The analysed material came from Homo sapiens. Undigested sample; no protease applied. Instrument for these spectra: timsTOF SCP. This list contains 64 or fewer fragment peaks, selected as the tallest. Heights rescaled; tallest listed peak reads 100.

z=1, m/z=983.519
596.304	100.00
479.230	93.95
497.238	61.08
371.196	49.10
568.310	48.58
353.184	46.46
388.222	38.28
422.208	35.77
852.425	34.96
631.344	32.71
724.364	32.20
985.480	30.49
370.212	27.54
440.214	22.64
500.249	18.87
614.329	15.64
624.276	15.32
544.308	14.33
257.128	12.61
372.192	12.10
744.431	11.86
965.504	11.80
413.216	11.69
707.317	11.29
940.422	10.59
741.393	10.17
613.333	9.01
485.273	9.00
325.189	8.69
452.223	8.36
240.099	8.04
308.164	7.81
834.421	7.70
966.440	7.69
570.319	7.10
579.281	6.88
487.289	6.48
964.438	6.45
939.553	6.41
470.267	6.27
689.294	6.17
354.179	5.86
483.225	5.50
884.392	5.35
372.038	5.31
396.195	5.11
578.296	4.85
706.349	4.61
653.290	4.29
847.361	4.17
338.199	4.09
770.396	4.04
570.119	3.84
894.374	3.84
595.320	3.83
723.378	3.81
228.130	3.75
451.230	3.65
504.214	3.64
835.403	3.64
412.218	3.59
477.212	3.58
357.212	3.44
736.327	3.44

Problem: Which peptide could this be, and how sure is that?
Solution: [Gln->pyro-Glu]-QQISGVQQI (99%)

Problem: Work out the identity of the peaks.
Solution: b6 (596.304), b5-H2O (479.230), b5 (497.238), a6 (568.310), b3 (353.184), y3 (388.222), b4-H2O (422.208), b8 (852.425), y6 (631.344), b7 (724.364), y3-H2O (370.212), b4 (440.214), y5 (544.308), internal QQ (257.128), internal SGVQ (372.192), y7 (744.431), precursor-H2O (965.504), internal GVQQ (413.216), y6-H2O (613.333), a3 (325.189), b2 (240.099), b8-H2O (834.421), b6-NH3 (579.281), y4 (487.289), y4-NH3 (470.267), b6-H2O (578.296), b7-H2O (706.349), b8-NH3 (835.403), a4 (412.218), internal ISGV (357.212)

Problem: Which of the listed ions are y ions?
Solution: y3, y4, y5, y6 and y7.